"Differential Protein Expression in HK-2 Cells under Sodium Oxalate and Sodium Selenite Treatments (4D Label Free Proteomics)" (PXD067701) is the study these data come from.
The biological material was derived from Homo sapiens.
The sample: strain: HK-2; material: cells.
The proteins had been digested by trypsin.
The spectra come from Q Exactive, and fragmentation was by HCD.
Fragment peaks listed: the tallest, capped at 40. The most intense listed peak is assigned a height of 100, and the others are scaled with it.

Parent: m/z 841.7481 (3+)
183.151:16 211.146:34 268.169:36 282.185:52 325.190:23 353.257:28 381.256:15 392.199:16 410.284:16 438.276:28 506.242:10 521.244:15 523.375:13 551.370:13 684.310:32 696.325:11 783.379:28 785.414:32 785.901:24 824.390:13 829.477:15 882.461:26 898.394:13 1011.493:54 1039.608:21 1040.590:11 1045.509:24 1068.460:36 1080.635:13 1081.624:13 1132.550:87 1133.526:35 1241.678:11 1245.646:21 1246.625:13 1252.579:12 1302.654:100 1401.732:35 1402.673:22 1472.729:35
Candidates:
* HAC[Carbamidomethyl]VEVQDEIAFIPNDVYFEK - uncertain, 60%
Precursor neutral mass: 2522.222 Da
Ion assignments: 1011.493: y8; 1068.460: b9; 783.379: y6-NH3; 824.390: b7; 1252.579: b11; 696.325: b6